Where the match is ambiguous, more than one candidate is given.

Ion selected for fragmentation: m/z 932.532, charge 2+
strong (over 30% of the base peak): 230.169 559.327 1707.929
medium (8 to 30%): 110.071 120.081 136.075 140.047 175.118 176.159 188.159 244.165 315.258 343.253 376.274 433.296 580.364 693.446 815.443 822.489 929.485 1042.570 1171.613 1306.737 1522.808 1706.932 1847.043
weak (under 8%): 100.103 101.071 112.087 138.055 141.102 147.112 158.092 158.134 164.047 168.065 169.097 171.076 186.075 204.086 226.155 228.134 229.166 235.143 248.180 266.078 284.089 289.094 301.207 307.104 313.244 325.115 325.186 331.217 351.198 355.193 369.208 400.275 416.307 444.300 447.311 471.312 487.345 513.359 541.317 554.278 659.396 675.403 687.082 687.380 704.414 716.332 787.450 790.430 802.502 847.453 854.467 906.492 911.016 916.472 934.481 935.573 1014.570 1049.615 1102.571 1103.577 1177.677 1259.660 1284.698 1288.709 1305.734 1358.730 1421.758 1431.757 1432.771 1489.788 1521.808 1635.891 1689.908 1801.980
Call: [TMT6plex]-LTDQQNIELFGK[TMT6plex]
Confidence: 99%
Formula: C78[13C]8H140N18[15N]2O25
Calculated monoisotopic mass: 1863.0508 Da
Share of listed intensity explained: 50%
Bond coverage: 11 of 11
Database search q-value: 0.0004
Neutral mass: 1863.049 Da
Annotation: 230.169 = intact tag, 559.327 = b3, 433.296 = y2, 343.253 = b1, 580.364 = y3, 376.274 = y1, 315.258 = a1, 693.446 = y4, 822.489 = y5, 1171.613 = b8, 929.485 = b6, 120.081 = immonium F, 1042.570 = b7, 815.443 = b5, 687.380 = b4, 444.300 = b2, 1049.615 = y7, 1284.698 = b9, 1305.734 = y9, 935.573 = y6, 1014.570 = a7, 101.071 = immonium Q, 1288.709 = y9-NH3, 1521.808 = y11, 1177.677 = y8, 787.450 = a5, 541.317 = b3-H2O, 1431.757 = b10, 416.307 = a2

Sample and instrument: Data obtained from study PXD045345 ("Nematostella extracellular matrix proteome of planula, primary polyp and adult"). Organism: Nematostella vectensis. Recorded for this sample: material: decellularized mesoglea (extracellular matrix). Proteolysis was carried out with trypsin. The experiment used Q Exactive as its mass spectrometer.